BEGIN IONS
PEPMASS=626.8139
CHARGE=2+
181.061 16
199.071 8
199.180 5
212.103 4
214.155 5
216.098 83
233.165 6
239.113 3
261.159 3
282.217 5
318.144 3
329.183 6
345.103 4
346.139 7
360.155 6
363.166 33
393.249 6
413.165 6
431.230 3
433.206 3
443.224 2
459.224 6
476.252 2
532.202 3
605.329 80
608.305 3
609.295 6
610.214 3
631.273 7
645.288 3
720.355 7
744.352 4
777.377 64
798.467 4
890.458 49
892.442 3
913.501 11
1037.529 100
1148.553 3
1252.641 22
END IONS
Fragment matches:
ion	m/z
b2-NH3	199.071
b2	216.098
FL-CO internal	233.165
FL internal	261.159
b3-NH3	346.139
PDF internal	360.155
b3	363.166
y3	393.249
FLGD internal	433.206
b4-NH3	459.224
b4	476.252
y5	605.329
b6-NH3	631.273
y6	720.355
y7	777.377
y8	890.458
y9	1037.529
y10-NH3	1148.553
Candidate sequences:
#1 SQFLGDPDFVK (prob. 99%)
PTMs: none; Molecular formula: C58H85N13O18; Mass error: -0.2 ppm; Bonds covered: 6 of 10; Residues the ladder does not order: S1-Q2, P7-D8, F9-K11

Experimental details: Source organism: Flavobacterium johnsoniae. Sample conditions: strain: CJ1827 (streptomycin-resistant derivative of ATCC 17061); material: cell lysate; medium: Casitone Yeast Extract (CYE); extract: anti-GFP co-immunoprecipitation after DSSO cross-linking. Proteolysis: trypsin. Spectrometer: Q Exactive Plus. Charge deconvolution was applied to those fragments whose charge was readable.